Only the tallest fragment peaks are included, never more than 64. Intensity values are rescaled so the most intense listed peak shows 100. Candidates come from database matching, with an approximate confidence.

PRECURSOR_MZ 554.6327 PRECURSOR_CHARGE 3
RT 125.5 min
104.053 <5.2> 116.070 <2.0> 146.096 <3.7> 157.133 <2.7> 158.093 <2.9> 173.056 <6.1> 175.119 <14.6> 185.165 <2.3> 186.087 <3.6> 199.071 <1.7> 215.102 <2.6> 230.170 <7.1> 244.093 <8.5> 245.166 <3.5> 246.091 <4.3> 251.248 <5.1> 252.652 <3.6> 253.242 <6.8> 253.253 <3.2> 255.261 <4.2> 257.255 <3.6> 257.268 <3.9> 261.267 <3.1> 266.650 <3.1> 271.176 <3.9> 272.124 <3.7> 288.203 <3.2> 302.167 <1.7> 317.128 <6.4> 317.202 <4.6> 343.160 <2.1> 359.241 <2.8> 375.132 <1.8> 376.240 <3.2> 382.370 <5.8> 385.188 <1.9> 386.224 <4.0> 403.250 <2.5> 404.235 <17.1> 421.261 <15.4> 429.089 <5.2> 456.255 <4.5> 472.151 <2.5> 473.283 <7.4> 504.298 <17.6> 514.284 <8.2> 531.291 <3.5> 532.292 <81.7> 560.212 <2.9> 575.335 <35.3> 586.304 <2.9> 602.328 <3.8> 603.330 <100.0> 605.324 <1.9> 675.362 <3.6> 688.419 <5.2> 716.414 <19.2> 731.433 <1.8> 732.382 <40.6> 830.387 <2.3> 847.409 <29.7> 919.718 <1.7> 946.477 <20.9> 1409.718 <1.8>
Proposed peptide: (+229.16)-SSQAIVDGAMNALR
Assignment confidence: 0.99
Modifications: a TMT 6/10/11-plex tag on the N-terminus | Chemical formula: C66[13C]4H121N20[15N]O23S | Calculated monoisotopic mass: 1660.8769 Da | Matched intensity: 82% | Bonds covered: 12 of 13 | From protein: Protein disulfide-isomerase A6 (A0A3Q2C8E9) | Order not shown by the fragments: A9-M10
Peaks accounted for:
603.330 b4
532.292 b3
732.382 y7
575.335 a4
847.409 y8
946.477 y9
716.414 b5
504.298 a3
404.235 b2
175.119 y1
244.093 internal-DGA
514.284 b3-H2O
473.283 y4
230.170 intact tag
317.128 internal-AMN
173.056 internal-DG
104.053 M immonium
688.419 a5
317.202 b1
456.255 y4-NH3
246.091 internal-MN
386.224 b2-H2O
271.176 y2-NH3
272.124 internal-VDG
186.087 internal-NA
675.362 y6
376.240 a2
288.203 y2
586.304 b4-NH3
158.093 y1-NH3
359.241 y3
215.102 internal-VD
830.387 y8-NH3
343.160 internal-VDGA
375.132 internal-DGAM

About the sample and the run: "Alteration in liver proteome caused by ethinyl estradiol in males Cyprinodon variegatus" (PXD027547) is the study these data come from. The sample originates from Cyprinodon variegatus. Sample details: run type: fraction series; material: liver; sex: male; TMT mix: 5 ethinyl estradiol 100 ng/L pools and 5 solvent control (DMSO) pools; time: 7 days exposure. enzyme=trypsin. These spectra were measured on LTQ Orbitrap Elite.